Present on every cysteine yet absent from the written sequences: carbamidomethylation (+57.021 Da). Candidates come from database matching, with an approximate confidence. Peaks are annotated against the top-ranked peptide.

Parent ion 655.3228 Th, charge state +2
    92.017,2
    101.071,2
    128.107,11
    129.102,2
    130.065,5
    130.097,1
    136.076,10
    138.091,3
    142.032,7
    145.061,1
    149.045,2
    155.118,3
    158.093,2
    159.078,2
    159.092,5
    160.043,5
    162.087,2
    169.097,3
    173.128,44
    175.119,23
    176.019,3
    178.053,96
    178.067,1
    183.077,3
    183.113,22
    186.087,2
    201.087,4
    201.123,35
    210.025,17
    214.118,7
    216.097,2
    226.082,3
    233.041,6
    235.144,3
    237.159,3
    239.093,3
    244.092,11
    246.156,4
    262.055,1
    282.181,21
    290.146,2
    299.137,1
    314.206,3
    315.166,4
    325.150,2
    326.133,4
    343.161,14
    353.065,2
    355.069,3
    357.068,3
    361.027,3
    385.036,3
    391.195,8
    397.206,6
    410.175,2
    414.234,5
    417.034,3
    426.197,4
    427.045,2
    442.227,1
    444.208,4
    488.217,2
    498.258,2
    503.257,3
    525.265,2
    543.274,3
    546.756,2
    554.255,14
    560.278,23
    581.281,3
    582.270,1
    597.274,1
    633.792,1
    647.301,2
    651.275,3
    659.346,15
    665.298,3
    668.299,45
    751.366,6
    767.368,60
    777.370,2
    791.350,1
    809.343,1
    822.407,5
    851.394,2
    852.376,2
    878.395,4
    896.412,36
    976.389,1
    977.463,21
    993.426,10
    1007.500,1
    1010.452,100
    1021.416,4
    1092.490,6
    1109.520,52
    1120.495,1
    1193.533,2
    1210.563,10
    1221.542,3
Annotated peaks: 175.12 y1 +R | 290.15 y2 +D | 391.20 y3 +T | 554.26 y4 +Y | 668.30 y5 +N | 767.37 y6 +V | 896.41 y7 +E | 1010.45 y8 +N | 1109.52 y9 +V | 1210.56 y10 +T | 201.12 b2 +VT | 414.23 b4 +VN | 543.27 b5 +E | 158.09 y1-NH3 | 651.28 y5-NH3 | 878.40 y7-H2O | 993.43 y8-NH3 | 1092.49 y9-NH3 | 546.76 y9-NH3++ | 1193.53 y10-NH3 | 597.27 y10-NH3++ | 183.11 b2-H2O | 282.18 b3-H2O | 397.21 b4-NH3 | 525.27 b5-H2O | 173.13 a2 | 214.12 internal-VN | 216.10 internal-NE-CO | 226.08 internal-NE-H2O | 244.09 internal-NE | 315.17 internal-TVN | 325.15 internal-VNE-H2O | 343.16 internal-VNE | 442.23 internal-VNEV | 444.21 internal-TVNE | 136.08 immonium Y
Shortlist: {"VTVNEVNYTDR": "very strong, 99%"}
Modified residues: none | Calculated mass: 1308.6310 Da | Error: +0.0 ppm | Bond coverage: 10 of 10 | Order not shown by the fragments: none

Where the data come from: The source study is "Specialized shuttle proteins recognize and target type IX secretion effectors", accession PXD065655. The analysed material came from Flavobacterium johnsoniae. Experimental condition: strain: CJ1827 (streptomycin-resistant derivative of ATCC 17061); material: cell lysate; medium: Casitone Yeast Extract (CYE); extract: anti-GFP co-immunoprecipitation after DSSO cross-linking. Digestion protease: trypsin. Source instrument: Q Exactive Plus. Multiply charged fragments may be listed at their singly charged m/z, since the data were charge-deconvoluted.